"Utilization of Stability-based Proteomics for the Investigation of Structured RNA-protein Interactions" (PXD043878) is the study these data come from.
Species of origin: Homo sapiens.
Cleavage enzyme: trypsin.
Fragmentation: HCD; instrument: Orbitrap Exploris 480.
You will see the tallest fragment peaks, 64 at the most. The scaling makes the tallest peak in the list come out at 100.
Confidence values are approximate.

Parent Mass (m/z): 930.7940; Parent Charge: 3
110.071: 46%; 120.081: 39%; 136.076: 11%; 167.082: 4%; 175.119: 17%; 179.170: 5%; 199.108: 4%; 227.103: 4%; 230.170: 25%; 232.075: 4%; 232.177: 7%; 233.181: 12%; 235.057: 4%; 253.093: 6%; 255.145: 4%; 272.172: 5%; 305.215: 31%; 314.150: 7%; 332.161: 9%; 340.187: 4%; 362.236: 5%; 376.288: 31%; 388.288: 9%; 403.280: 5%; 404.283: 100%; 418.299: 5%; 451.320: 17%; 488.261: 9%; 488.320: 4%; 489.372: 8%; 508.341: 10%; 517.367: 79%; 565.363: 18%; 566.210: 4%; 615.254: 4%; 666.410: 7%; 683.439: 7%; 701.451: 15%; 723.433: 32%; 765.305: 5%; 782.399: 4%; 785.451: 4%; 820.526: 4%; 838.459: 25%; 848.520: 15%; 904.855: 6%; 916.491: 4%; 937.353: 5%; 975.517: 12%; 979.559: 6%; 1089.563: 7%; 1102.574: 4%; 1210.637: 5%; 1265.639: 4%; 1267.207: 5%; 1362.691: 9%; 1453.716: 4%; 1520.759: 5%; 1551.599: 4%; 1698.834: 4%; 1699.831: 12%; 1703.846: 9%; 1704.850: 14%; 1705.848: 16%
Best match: (+304.21)-VIPSFMCQAGDFTNHN(+0.98)GTGGK(+304.21)
P(correct): 99%
Modified residues: a TMTpro tag on the N-terminus, deamidation on N16 and a TMTpro tag on K21 | Cleavages seen: 15 of 20 | From protein: Peptidyl-prolyl cis-trans isomerase F, mitochondrial (PPIF, P30405) | Organism: Homo sapiens | Neutral mass: 2789.360 Da | Residues whose order the peaks leave open: P3-S4, C7-Q8, A9-D11, F12-T13
Marked peaks: 404.28: b1 | 517.37: b2 | 110.07: imm H | 120.08: imm F | 723.43: y5 | 305.22: intact tag | 376.29: a1 | 838.46: y6 | 565.36: y3 | 451.32: y1 | 848.52: b5 | 701.45: b4 | 975.52: y7 | 508.34: y2 | 488.26: y7++ | 332.16: PSF internal | 489.37: a2 | 683.44: b4-H2O | 666.41: y4 | 1089.56: y8 | 314.15: PSF-H2O internal | 253.09: HN(+0.98) internal | 979.56: b6 | 1210.64: b8 | 566.21: PSFMC internal | 1453.72: b11 | 820.53: a5 | 232.08: CQ internal | 235.06: MC internal